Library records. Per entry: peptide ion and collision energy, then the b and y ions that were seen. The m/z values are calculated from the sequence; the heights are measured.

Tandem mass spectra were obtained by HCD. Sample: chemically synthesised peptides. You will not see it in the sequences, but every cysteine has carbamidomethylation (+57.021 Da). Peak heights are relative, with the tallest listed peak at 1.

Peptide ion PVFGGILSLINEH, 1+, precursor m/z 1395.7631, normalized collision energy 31
BEGIN PEAKS
156.077|0.33 <y1>
197.128|0.16 <b2>
344.197|0.24 <b3>
399.162|0.42 <y3>
401.218|0.12 <b4>
458.240|0.51 <b5>
512.246|0.44 <y4>
571.324|1.00 <b6>
625.330|0.41 <y5>
684.408|0.67 <b7>
712.362|0.77 <y6>
771.440|0.60 <b8>
825.446|0.28 <y7>
884.524|0.38 <b9>
995.552|0.16 <y9>
997.608|0.31 <b10>
1052.573|0.20 <y10>
1111.651|0.14 <b11>
1199.642|0.20 <y11>
1240.694|0.47 <b12>
END PEAKS

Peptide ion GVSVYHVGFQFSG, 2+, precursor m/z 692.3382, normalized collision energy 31
BEGIN PEAKS
157.097|0.41 <b2>
163.071|0.92 <y2>
244.129|0.26 <b3>
310.140|0.42 <y3>
400.208|0.18 <b8^2>
438.198|0.07 <y4>
643.320|0.37 <b6>
741.357|0.06 <y7>
742.388|0.45 <b7>
799.410|0.16 <b8>
878.416|0.17 <y8>
946.478|0.51 <b9>
1041.479|0.20 <y9>
1074.537|1.00 <b10>
1221.605|0.24 <b11>
1227.579|0.27 <y11>
END PEAKS

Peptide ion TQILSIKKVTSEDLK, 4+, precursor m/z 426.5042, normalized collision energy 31
BEGIN PEAKS
147.113|0.49 <y1>
230.114|0.34 <b2>
260.197|1.00 <y2>
343.198|0.07 <b3>
375.224|0.09 <y3>
416.578|0.06 <y11^3>
454.273|0.11 <y12^3>
460.258|0.05 <y8^2>
481.940|0.02 <b13^3>
491.968|0.07 <y13^3>
504.266|0.07 <y4>
524.306|0.20 <y9^2>
534.654|0.02 <y14^3>
543.314|0.02 <b5>
580.848|0.09 <y10^2>
591.298|0.18 <y5>
624.364|0.48 <y11^2>
664.893|0.01 <b12^2>
680.906|0.30 <y12^2>
692.346|0.22 <y6>
722.406|0.03 <b13^2>
737.448|0.02 <y13^2>
791.415|0.14 <y7>
919.509|0.11 <y8>
1047.604|0.03 <y9>
END PEAKS

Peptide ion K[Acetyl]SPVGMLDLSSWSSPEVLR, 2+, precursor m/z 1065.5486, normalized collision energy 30
BEGIN PEAKS
175.119|0.20 <y1>
258.145|0.67 <b2>
288.203|0.15 <y2>
355.198|0.23 <b3>
387.271|0.10 <y3>
454.266|0.34 <b4>
511.287|0.14 <b5>
516.314|0.02 <y4>
613.367|0.47 <y5>
642.328|0.21 <b6>
700.399|0.42 <y6>
755.412|0.14 <b7>
787.431|0.62 <y7>
870.439|0.13 <b8>
936.980|0.91 <y17^2>
973.510|0.41 <y8>
980.496|0.03 <y18^2>
983.523|0.11 <b9>
1060.542|0.63 <y9>
1070.555|0.03 <b10>
1147.574|1.00 <y10>
1260.658|0.50 <y11>
1375.685|0.77 <y12>
1488.769|0.44 <y13>
1619.810|0.15 <y14>
1676.831|0.60 <y15>
1775.900|0.03 <y16>
1872.952|0.16 <y17>
END PEAKS

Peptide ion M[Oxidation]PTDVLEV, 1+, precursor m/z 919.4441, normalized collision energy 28
BEGIN PEAKS
245.095|0.28 <b2>
346.143|0.12 <b3>
360.213|0.06 <y3>
461.170|0.60 <b4>
560.238|1.00 <b5>
673.323|0.58 <b6>
772.409|0.08 <y7>
802.365|0.44 <b7>
END PEAKS

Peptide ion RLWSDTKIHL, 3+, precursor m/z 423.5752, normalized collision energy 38
BEGIN PEAKS
132.102|0.32 <y1>
228.640|0.03 <b3^2>
269.161|1.00 <y2>
270.192|0.42 <b2>
306.197|0.06 <y5^2>
382.245|0.21 <y3>
456.272|0.17 <b3>
510.340|0.11 <y4>
543.304|0.17 <b4>
569.312|0.10 <b9^2>
611.388|0.08 <y5>
658.331|0.80 <b5>
759.378|0.08 <b6>
887.473|0.10 <b7>
END PEAKS

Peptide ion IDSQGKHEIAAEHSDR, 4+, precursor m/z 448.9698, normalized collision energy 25
BEGIN PEAKS
175.119|0.02 <y1>
229.118|0.09 <b2>
257.622|0.04 <y4^2>
357.662|0.01 <y6^2>
377.178|0.05 <y3>
388.851|0.02 <y10^3>
393.180|0.03 <y7^2>
448.217|0.04 <b8^2>
449.723|0.08 <y8^2>
450.557|0.04 <y12^3>
472.900|0.01 <b13^3>
493.243|0.02 <y13^3>
514.237|0.07 <y4>
522.254|0.55 <y14^3>
560.596|1.00 <y15^3>
582.773|0.05 <y10^2>
643.279|0.03 <y5>
675.331|0.05 <y12^2>
714.317|0.03 <y6>
785.354|0.05 <y7>
END PEAKS

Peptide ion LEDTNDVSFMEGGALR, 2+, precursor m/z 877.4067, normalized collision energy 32
BEGIN PEAKS
175.119|0.18 <y1>
243.134|0.21 <b2>
358.161|0.12 <b3>
473.283|0.19 <y5>
602.326|0.16 <y6>
688.278|0.13 <b6>
733.366|0.33 <y7>
880.435|0.31 <y8>
967.467|1.00 <y9>
1066.535|0.39 <y10>
1181.562|0.24 <y11>
1295.605|0.16 <y12>
1396.653|0.15 <y13>
1511.679|0.18 <y14>
END PEAKS

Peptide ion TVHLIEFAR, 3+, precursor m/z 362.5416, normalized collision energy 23
BEGIN PEAKS
175.119|0.16 <y1>
197.116|0.11 <y3^2>
201.123|0.03 <b2>
226.137|0.02 <b4^2>
246.156|0.36 <y2>
261.637|0.01 <y4^2>
282.679|0.04 <b5^2>
318.179|0.02 <y5^2>
338.182|0.34 <b3>
347.200|0.08 <b6^2>
393.224|1.00 <y3>
443.251|0.30 <y7^2>
451.266|0.47 <b4>
492.785|0.25 <y8^2>
522.267|0.75 <y4>
564.350|0.24 <b5>
635.351|0.09 <y5>
693.393|0.11 <b6>
748.435|0.08 <y6>
END PEAKS

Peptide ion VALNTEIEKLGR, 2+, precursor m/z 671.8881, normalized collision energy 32
BEGIN PEAKS
171.113|0.77 <b2>
175.119|0.11 <y1>
232.140|0.27 <y2>
284.197|0.18 <b3>
345.224|0.24 <y3>
358.227|0.03 <y6^2>
398.240|0.09 <b4>
422.748|0.04 <y7^2>
473.272|0.12 <y8^2>
473.319|0.25 <y4>
499.287|0.04 <b5>
530.293|0.57 <y9^2>
586.835|0.82 <y10^2>
602.362|0.51 <y5>
622.354|0.55 <y11^2>
628.330|0.06 <b6>
715.446|0.69 <y6>
741.414|0.01 <b7>
844.489|0.67 <y7>
870.457|0.02 <b8>
945.536|0.85 <y8>
998.552|0.02 <b9>
1059.579|1.00 <y9>
1111.636|0.03 <b10>
1172.663|0.35 <y10>
1243.700|0.09 <y11>
END PEAKS

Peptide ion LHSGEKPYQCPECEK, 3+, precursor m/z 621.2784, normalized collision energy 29
BEGIN PEAKS
147.113|0.07 <y1>
251.150|0.56 <b2>
276.155|0.02 <y2>
331.644|0.02 <y5^2>
338.182|0.05 <b3>
411.660|0.02 <y6^2>
436.186|0.06 <y3>
456.732|0.01 <b8^2>
524.246|0.02 <b5>
565.229|0.02 <y4>
600.777|0.03 <b10^2>
605.747|0.07 <y9^2>
652.341|0.01 <b6>
662.281|0.23 <y5>
669.794|0.07 <y10^2>
713.825|0.03 <b12^2>
734.316|0.01 <y11^2>
762.827|0.12 <y12^2>
806.343|1.00 <y13^2>
822.312|0.13 <y6>
858.361|0.01 <b14^2>
874.872|0.03 <y14^2>
950.371|0.07 <y7>
1113.434|0.03 <y8>
1210.487|0.23 <y9>
END PEAKS